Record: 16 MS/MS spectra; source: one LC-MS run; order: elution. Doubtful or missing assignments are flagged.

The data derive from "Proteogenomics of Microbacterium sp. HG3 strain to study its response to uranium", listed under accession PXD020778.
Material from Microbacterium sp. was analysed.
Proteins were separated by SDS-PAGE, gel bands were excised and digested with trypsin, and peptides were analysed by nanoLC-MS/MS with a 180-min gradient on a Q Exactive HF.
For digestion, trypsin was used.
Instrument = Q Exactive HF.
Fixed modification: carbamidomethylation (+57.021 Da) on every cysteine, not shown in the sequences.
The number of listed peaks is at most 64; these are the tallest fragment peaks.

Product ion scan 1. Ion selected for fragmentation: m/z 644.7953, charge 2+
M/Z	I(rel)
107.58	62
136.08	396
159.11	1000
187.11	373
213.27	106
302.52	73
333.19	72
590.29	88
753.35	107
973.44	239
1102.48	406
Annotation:
ion	m/z
y(3)	333.19
y(5)	590.29
y(6)	753.35
y(8)	973.44
y(9)	1102.48
b(2)	187.11
a(2)	159.11
imm Y	136.08
Putative peptide: SVEGYYQETGR
P(correct): 0.99
Runners-up: none close
Error: +2.3 ppm | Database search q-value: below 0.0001

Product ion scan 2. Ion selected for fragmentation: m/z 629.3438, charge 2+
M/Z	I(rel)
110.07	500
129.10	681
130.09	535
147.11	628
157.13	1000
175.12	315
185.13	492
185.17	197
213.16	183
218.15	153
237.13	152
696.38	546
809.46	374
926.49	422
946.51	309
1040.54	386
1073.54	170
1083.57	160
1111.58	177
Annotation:
ion	m/z
y(1)	147.11
y(2)	218.15
b(2)	185.13
b(8)	926.49
b(9)	1040.54
b(10)	1111.58
y(1)-H2O	129.10
y(1)-NH3	130.09
a(2)	157.13
internal-IV-CO	185.17
internal-IV	213.16
Putative peptide: AIVDRLEENAK
P(correct): 0.90
Runners-up: none close
Error: +0.5 ppm | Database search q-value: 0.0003

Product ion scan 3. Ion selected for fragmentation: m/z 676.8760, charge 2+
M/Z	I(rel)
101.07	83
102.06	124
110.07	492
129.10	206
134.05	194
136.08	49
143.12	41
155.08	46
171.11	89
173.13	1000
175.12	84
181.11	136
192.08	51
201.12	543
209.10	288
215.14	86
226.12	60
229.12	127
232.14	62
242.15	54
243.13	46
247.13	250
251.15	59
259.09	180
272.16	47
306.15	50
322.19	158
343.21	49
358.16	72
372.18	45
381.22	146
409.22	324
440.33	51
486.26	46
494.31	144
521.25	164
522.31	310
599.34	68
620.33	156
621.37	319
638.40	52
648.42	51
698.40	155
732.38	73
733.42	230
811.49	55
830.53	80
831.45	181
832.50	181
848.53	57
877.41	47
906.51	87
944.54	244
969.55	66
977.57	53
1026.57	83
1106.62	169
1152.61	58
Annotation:
ion	m/z
y(1)	134.05
y(2)	247.13
y(6)	732.38
y(7)	831.45
y(8)	944.54
y(10)	1152.61
b(2)	201.12
b(3)	272.16
b(4)	409.22
b(5)	522.31
b(6)	621.37
b(8)	848.53
b(9)	977.57
b(10)	1106.62
y(2)-H2O	229.12
y(3)-H2O	358.16
b(8)-H2O	830.53
a(2)	173.13
a(4)	381.22
a(5)	494.31
internal-VA-CO	143.12
internal-VA	171.11
internal-AH-CO	181.11
internal-AH	209.10
internal-EI-CO	215.14
internal-EI	243.13
internal-HL	251.15
internal-EE	259.09
internal-AHL	322.19
internal-EEI	372.18
internal-LVKV	440.33
internal-KVEE	486.26
imm E	102.06
imm H	110.07
Putative peptide: TVAHLVKVEEID
P(correct): 0.99
Runners-up: none close
Error: +2.0 ppm | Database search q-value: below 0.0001

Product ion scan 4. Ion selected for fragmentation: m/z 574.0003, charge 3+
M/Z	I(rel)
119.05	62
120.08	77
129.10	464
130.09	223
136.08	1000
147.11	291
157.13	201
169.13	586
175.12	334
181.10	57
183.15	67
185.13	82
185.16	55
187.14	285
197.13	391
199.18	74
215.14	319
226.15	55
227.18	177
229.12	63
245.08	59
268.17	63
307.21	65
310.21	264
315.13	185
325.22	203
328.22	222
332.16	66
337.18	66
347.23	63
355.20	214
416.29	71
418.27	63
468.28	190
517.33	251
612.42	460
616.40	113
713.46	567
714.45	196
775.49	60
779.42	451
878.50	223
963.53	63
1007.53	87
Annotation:
ion	m/z
y(1)	147.11
y(5)	517.33
y(6)	616.40
y(7)	713.46
b(2)	226.15
b(3)	325.22
b(7)	779.42
b(8)	878.50
b(9)	1007.53
y(1)-H2O	129.10
y(1)-NH3	130.09
b(3)-H2O	307.21
internal-VPL	310.21
internal-PVSA	355.20
internal-PVSAI	468.28
Putative peptide: KPVPLDEVEPVSAIVK
P(correct): 0.99
Runners-up: none close
Error: -1.6 ppm | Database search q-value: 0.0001

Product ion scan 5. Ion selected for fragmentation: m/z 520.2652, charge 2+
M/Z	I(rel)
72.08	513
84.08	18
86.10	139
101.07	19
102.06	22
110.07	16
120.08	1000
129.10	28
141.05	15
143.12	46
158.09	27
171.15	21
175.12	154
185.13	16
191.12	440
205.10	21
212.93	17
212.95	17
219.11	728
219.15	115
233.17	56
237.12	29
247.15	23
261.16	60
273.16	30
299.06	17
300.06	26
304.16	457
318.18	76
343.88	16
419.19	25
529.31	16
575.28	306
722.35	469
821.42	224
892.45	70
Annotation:
ion	m/z
y(1)	175.12
y(2)	304.16
y(3)	419.19
y(5)	575.28
y(6)	722.35
y(7)	821.42
y(8)	892.45
b(2)	219.11
b(3)	318.18
y(1)-NH3	158.09
a(2)	191.12
internal-FG	205.10
internal-VF-CO	219.15
internal-VF	247.15
imm V	72.08
imm E	102.06
imm F	120.08
Putative peptide: FAVFGVDER
P(correct): 0.99
Runners-up: none close
Error: +2.3 ppm | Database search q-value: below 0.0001

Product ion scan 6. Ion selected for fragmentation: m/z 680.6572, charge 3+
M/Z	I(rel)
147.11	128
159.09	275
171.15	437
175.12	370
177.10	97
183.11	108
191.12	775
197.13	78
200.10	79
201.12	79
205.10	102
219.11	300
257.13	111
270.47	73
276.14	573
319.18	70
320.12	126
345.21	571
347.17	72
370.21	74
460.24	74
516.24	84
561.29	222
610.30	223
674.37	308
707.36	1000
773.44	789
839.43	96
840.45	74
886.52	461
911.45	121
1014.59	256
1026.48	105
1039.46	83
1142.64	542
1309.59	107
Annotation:
ion	m/z
y(1)	175.12
y(4)++	257.13
y(5)	610.30
y(6)	707.36
y(8)	911.45
y(9)	1026.48
y(12)	1309.59
y(3)-NH3++	205.10
internal-GFD	320.12
Putative peptide: GAVGFDIAGPEDGFPPSNHR
P(correct): 0.90
Runners-up: none close
Error: +0.0 ppm | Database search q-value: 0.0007
Likely co-fragmented peptide: AFGAQIVLTDPTK (2+), giving y(1) 147.11, b(2) 219.11, b(3) 276.14, y(3) 345.21, b(4) 347.17, y(4) 460.24, y(5) 561.29, y(6) 674.37, y(7) 773.44, y(8) 886.52, y(9) 1014.59, y(11) 1142.64

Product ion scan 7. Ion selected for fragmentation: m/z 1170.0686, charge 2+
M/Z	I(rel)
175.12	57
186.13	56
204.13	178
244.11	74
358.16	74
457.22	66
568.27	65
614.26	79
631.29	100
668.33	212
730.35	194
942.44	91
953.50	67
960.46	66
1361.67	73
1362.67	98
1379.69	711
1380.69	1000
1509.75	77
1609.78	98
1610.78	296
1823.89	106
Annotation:
ion	m/z
y(2)	204.13
y(6)	668.33
y(9)	953.50
y(14)	1379.69
y(16)	1609.78
b(6)	631.29
b(7)	730.35
b(9)	960.46
y(2)-H2O	186.13
y(14)-H2O	1361.67
y(14)-NH3	1362.67
b(6)-NH3	614.26
b(9)-H2O	942.44
internal-GW	244.11
internal-GWN	358.16
internal-GWNV	457.22
y(14) isotope	1380.69
Putative peptide: TATGWNVTEPGGTNTALTFTDGK
P(correct): 0.90
Runners-up: none close
Error: +6.4 ppm | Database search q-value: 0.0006

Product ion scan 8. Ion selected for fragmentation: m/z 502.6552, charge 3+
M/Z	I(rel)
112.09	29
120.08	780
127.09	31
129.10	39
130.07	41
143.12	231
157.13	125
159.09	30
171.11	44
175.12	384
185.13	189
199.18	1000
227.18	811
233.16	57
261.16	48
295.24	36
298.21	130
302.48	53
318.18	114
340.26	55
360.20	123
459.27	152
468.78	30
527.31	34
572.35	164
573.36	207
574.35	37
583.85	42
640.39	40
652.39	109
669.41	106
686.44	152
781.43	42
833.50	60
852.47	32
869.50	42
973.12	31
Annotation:
ion	m/z
y(1)	175.12
y(5)	669.41
y(7)	869.50
y(9)++	527.31
y(10)++	583.85
y(11)++	640.39
b(2)	227.18
b(3)	340.26
y(5)-NH3	652.39
y(6)-NH3	781.43
y(7)-NH3	852.47
a(2)	199.18
internal-LA-CO	157.13
internal-LA	185.13
internal-ILA	298.21
imm R-NH3	112.09
Putative peptide: LLILALAEPQLRR
P(correct): 0.99
Runners-up: none close
Error: -1.0 ppm | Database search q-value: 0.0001
Likely co-fragmented peptide: GLFLLVGQR (2+), giving b(2) 171.11, b(3) 318.18, y(3) 360.20, y(4) 459.27, y(5) 572.35

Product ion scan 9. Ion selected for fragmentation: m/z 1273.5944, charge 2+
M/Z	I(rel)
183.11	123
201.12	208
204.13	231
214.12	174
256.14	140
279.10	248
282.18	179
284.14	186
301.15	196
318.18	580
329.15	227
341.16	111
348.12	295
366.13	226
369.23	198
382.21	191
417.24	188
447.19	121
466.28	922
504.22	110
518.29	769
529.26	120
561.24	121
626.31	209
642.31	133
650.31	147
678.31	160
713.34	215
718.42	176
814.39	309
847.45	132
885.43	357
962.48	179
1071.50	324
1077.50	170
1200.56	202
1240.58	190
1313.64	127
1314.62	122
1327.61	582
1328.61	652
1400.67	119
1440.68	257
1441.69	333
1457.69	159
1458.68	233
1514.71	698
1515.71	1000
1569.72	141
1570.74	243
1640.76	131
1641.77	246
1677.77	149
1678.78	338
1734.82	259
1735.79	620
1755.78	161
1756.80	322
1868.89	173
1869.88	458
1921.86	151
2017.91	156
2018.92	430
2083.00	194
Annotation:
ion	m/z
y(3)	369.23
y(4)	466.28
y(6)	713.34
y(7)	814.39
y(8)	885.43
y(9)	1071.50
y(10)	1200.56
y(11)	1313.64
y(12)	1400.67
y(13)	1457.69
y(14)	1514.71
y(15)	1677.77
y(18)	2017.91
b(2)	201.12
b(5)	529.26
b(6)	626.31
b(2)-H2O	183.11
b(3)-H2O	282.18
internal-VND	329.15
internal-PWG	341.16
y(13) isotope	1458.68
y(14) isotope	1515.71
Putative peptide: VTVNDPWGYGGSLEWATSCPPPR
P(correct): 0.99
Runners-up: none close
Error: +1.8 ppm | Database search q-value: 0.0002
Likely co-fragmented peptide: YDSVGGVLDAEISYDDESITVNGK (2+), giving y(2) 204.13, b(2) 279.10, y(3) 318.18, b(3) 366.13, y(5) 518.29, b(7) 678.31, y(7) 718.42, y(8) 847.45, y(9) 962.48, y(10) 1077.50, y(11) 1240.58, y(12) 1327.61, y(13) 1440.68, y(15) 1640.76, y(17) 1868.89

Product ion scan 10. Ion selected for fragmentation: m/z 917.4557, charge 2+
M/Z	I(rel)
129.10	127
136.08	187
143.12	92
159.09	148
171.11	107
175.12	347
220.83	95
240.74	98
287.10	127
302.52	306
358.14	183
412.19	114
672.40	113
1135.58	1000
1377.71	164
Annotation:
ion	m/z
y(11)	1135.58
y(13)	1377.71
b(3)	287.10
b(4)	358.14
y(1)-H2O	129.10
internal-AV-CO	143.12
internal-AV	171.11
Putative peptide: DGNAVELPVFGSVAEAMK
P(correct): 0.60
Runners-up: something unlisted (0.40)

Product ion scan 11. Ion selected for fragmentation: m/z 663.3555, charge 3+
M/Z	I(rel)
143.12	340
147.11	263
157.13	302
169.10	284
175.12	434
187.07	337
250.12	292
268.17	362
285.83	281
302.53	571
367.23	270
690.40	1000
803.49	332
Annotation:
ion	m/z
y(1)	147.11
y(6)	690.40
y(7)	803.49
b(2)	169.10
b(3)	268.17
b(4)	367.23
internal-DA	187.07
Putative peptide: APVVSPAEFTDAITVITEK
P(correct): 0.90
Runners-up: none close
Error: -3.4 ppm | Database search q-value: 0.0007

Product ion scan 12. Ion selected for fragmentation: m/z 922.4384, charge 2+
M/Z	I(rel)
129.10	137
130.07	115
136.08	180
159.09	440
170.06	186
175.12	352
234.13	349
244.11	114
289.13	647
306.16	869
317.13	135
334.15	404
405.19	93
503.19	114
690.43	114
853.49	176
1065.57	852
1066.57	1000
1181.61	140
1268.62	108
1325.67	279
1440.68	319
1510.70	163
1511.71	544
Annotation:
ion	m/z
y(1)	175.12
y(6)	690.43
y(7)	853.49
y(9)	1065.57
y(14)	1510.70
b(2)	334.15
b(3)	405.19
a(2)	306.16
imm Y	136.08
imm W	159.09
y(9) isotope	1066.57
Putative peptide: WFADGSDPDYALLAFR
P(correct): 0.90
Runners-up: none close
Error: +2.5 ppm | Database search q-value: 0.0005

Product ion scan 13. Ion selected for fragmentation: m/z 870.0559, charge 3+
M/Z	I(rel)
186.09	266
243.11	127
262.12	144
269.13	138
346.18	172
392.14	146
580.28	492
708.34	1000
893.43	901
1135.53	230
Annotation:
ion	m/z
y(4)	346.18
y(6)	580.28
y(8)	708.34
y(10)	893.43
y(12)	1135.53
b(2)	186.09
b(3)-H2O	269.13
internal-NQ	243.11
internal-FN	262.12
internal-DFE	392.14
Putative peptide: GQTADFEDIFAMFNQGQGASFGGGR
P(correct): 0.90
Runners-up: none close
Error: +0.4 ppm | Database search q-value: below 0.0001

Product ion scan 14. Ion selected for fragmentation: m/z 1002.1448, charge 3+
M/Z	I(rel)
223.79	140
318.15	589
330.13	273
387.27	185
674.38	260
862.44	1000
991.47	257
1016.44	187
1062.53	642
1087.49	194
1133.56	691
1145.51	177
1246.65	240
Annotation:
ion	m/z
y(3)	387.27
y(6)	674.38
y(8)	862.44
y(9)	991.47
y(10)	1062.53
y(11)	1133.56
y(12)	1246.65
b(9)	1016.44
b(10)	1087.49
internal-VDD	330.13
Putative peptide: FIM(+15.99)HGDGELAGWVDDVIAAEGMTADIVR
P(correct): 0.90
Runners-up: none close
Error: +0.6 ppm | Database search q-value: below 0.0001

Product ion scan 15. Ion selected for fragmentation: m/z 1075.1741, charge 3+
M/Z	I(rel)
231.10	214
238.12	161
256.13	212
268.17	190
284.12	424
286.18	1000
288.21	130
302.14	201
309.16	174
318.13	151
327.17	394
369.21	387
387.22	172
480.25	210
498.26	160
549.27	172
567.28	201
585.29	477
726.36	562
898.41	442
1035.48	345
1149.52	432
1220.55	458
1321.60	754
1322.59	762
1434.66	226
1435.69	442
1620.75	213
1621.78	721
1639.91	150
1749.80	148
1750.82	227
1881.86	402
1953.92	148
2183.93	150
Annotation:
ion	m/z
y(2)	288.21
y(6)	726.36
y(8)	898.41
y(9)	1035.48
y(10)	1149.52
y(11)	1220.55
y(12)	1321.60
y(14)	1620.75
y(15)	1749.80
b(3)	286.18
b(4)	387.22
b(3)-H2O	268.17
b(4)-H2O	369.21
b(5)-H2O	498.26
b(6)-H2O	585.29
internal-TE	231.10
internal-SPA-H2O	238.12
internal-SPA	256.13
internal-ATE-H2O	284.12
internal-ATE	302.14
internal-TES	318.13
internal-PASA	327.17
y(12) isotope	1322.59
y(15) isotope	1750.82
Putative peptide: TLATESPASAIETAMEWITANHGDMSGYLR
P(correct): 0.90
Runners-up: none close
Error: +1.3 ppm | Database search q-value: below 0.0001

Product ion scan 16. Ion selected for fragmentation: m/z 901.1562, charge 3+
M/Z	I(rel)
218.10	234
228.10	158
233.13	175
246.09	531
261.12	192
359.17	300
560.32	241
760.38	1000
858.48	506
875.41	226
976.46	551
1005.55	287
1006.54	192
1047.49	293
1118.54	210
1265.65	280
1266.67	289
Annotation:
ion	m/z
y(6)	560.32
y(9)	858.48
y(10)	1005.55
y(12)	1265.65
b(3)-H2O	228.10
Putative peptide: GTSPVIALLVADIADPYFGQIASGVAR
P(correct): 0.60
Runners-up: something unlisted (0.40)